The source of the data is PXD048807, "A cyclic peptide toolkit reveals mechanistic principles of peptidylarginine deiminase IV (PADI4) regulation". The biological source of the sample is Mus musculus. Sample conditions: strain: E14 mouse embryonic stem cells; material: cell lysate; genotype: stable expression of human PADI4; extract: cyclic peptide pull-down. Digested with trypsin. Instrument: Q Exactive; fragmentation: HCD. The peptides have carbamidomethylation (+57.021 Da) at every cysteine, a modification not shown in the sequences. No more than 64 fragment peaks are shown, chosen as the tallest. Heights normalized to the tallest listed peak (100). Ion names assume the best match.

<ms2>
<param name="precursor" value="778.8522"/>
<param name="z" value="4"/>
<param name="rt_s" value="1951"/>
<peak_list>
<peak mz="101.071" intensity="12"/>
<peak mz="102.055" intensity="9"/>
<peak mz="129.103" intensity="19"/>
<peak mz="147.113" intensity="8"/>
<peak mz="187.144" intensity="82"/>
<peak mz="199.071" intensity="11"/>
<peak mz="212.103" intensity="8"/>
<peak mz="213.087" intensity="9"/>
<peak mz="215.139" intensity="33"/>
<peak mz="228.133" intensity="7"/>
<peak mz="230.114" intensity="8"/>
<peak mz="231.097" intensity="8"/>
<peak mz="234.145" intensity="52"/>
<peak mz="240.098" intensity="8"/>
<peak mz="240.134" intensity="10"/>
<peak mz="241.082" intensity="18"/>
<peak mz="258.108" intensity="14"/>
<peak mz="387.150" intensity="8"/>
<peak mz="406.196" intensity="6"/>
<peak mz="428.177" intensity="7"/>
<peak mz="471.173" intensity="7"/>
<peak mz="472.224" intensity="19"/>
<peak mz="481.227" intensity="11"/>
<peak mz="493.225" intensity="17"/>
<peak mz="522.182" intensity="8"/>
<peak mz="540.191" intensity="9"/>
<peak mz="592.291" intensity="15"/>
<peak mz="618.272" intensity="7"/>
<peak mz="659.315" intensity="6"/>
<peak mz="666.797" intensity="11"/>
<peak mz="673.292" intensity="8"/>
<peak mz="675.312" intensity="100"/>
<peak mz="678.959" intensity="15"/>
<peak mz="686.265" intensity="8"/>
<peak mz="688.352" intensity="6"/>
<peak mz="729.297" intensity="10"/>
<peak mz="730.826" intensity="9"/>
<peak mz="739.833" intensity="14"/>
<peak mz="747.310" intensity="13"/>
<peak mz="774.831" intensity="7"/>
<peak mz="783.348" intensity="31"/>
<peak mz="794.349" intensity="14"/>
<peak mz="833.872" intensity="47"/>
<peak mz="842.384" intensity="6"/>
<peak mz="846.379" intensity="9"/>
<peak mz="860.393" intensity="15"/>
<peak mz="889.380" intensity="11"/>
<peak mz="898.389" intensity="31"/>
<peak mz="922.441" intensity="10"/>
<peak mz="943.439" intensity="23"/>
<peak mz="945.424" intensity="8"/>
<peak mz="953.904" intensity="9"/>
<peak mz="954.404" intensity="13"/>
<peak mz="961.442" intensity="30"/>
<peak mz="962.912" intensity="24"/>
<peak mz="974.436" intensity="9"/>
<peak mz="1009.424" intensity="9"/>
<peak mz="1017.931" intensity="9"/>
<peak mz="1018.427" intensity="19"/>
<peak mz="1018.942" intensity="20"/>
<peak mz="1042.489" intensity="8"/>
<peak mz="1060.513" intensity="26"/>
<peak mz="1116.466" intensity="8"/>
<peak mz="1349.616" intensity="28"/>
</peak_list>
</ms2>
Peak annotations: 101.071 imm(Q), 102.055 imm(E), 129.103 y1-H2O, 147.113 y1, 187.144 a2, 212.103 internal PN, 213.087 internal ET-H2O, 215.139 b2, 228.133 internal VQ, 230.114 internal QE-CO, 231.097 internal ET, 234.145 y2, 240.098 internal QE-H2O, 258.108 internal QE, 387.150 internal QEE, 406.196 y4, 428.177 internal SEPN, 472.224 b9-H2O(2+), 481.227 b9(2+), 493.225 y5, 592.291 y6, 618.272 y12-NH3(2+), 659.315 b12(2+), 666.797 y13-NH3(2+), 675.312 y13(2+), 688.352 b6, 730.826 y14-H2O(2+), 739.833 y14(2+), 774.831 y15-NH3(2+), 783.348 y15(2+), 794.349 y8, 833.872 y16(2+), 842.384 b8-H2O, 860.393 b8, 889.380 y17-H2O(2+), 898.389 y17(2+), 922.441 y9, 943.439 b9-H2O, 953.904 y18-H2O(2+), 954.404 y18-NH3(2+), 961.442 b9, 962.912 y18(2+), 1017.931 y19-H2O(2+), 1018.427 y19-NH3(2+), 1042.489 b10-H2O, 1060.513 b10, 1349.616 y13
Putative peptide: TIEKESGDTVQEETSEPNSEKSDVSGDSK, 0.99
Mods: none; Precursor mass error: -1.7 ppm; Protein match: p21-activated protein kinase-interacting protein 1 (Pak1ip1, Q9DCE5); Residues: 326-354; Protein's organism: Mus musculus; Order taken from the database: T1-I2, E3-S6, G7-D8, P17-E20, S22-D23, G26-D27